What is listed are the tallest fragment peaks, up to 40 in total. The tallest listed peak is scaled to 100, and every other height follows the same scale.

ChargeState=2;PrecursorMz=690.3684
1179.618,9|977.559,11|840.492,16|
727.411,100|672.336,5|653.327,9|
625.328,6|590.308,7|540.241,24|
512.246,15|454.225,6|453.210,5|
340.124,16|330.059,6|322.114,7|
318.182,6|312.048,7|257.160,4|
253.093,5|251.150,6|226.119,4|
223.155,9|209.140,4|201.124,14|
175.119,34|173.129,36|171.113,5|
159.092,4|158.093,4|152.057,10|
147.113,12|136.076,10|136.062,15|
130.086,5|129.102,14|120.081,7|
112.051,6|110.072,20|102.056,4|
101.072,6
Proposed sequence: TVSDHIPQEVVR
Match confidence: probable
Mods: none | Bond coverage: 5 of 11 | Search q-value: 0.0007 | Organism: Caenorhabditis elegans | Precursor neutral mass: 1378.722 Da
Peak identities:
1179.618,9 [y10]|977.559,11 [y8]|840.492,16 [y7]|
727.411,100 [y6]|672.336,5 [unknown]|653.327,9 [b6]|
625.328,6 [a6]|590.308,7 [y10++]|540.241,24 [b5]|
512.246,15 [a5]|454.225,6 [unknown]|453.210,5 [SDHI internal]|
340.124,16 [SDH internal]|330.059,6 [unknown]|322.114,7 [SDH-H2O internal]|
318.182,6 [unknown]|312.048,7 [unknown]|257.160,4 [y2-NH3]|
253.093,5 [DH internal]|251.150,6 [HI internal]|226.119,4 [PQ internal]|
223.155,9 [HI-CO internal]|209.140,4 [unknown]|201.124,14 [b2]|
175.119,34 [y1]|173.129,36 [a2]|171.113,5 [unknown]|
159.092,4 [unknown]|158.093,4 [y1-NH3]|152.057,10 [unknown]|
147.113,12 [unknown]|136.076,10 [unknown]|136.062,15 [unknown]|
130.086,5 [unknown]|129.102,14 [unknown]|120.081,7 [unknown]|
112.051,6 [unknown]|110.072,20 [imm. H]|102.056,4 [imm. E]|
101.072,6 [imm. Q]

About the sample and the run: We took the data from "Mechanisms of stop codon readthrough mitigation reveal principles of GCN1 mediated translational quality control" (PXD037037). Species in the dataset: Caenorhabditis elegans and Homo sapiens. The proteins had been digested by trypsin. Instrument: Q Exactive HF, HCD.